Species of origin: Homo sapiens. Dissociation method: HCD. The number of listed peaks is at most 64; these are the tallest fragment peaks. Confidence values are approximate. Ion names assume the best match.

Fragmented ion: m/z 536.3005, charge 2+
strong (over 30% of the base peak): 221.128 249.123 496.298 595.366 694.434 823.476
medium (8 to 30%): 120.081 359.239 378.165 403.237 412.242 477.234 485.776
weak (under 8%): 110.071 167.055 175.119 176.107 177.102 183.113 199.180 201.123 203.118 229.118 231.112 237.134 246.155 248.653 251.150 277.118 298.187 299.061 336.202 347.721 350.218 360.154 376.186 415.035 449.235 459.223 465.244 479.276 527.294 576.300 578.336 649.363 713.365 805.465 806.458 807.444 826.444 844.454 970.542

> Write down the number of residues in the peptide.
Residues: 9.

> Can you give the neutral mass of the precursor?
It comes to 1070.586 Da, via (m/z − 1.00728) × 2.

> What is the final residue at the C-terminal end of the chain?
Arginine, written R.

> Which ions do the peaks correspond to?
  175.119 y(1) +R
  246.155 y(2) +A
  359.239 y(3) +L
  496.298 y(4) +H
  248.653 y(4)++
  595.366 y(5) +V
  298.187 y(5)++
  694.434 y(6) +V
  347.721 y(6)++
  823.476 y(7) +E
  412.242 y(7)++
  970.542 y(8) +F
  485.776 y(8)++
  249.123 b(2) +TF
  378.165 b(3) +E
  477.234 b(4) +V
  576.300 b(5) +V
  713.365 b(6) +H
  826.444 b(7) +L
  479.276 y(4)-NH3
  578.336 y(5)-NH3
  805.465 y(7)-H2O
  806.458 y(7)-NH3
  403.237 y(7)-H2O++
  231.112 b(2)-H2O
  360.154 b(3)-H2O
  459.223 b(4)-H2O
  221.128 a(2)
  449.235 a(4)
  527.294 precursor-H2O++
  201.123 int. EV-CO
  229.118 int. EV
  237.134 int. VH
  251.150 int. HL
  277.118 int. FE
  336.202 int. VVH
  350.218 int. VHL
  376.186 int. FEV
  465.244 int. EVVH
  110.071 imm(H)
  120.081 imm(F)

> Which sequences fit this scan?
TFEVVHLAR
Posterior probability: 99%
Other contenders: none close

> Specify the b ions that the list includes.
b2, b3, b4, b5, b6 and b7.

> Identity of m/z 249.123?
The peak at m/z 249.123 is b(2): the first 2 residues (TF), charge 1+.

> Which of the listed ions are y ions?
y1, y2, y3, y4, y5, y6, y7 and y8.

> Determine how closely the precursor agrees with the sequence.
Error -0.8 ppm vs. calculated m/z 536.3009.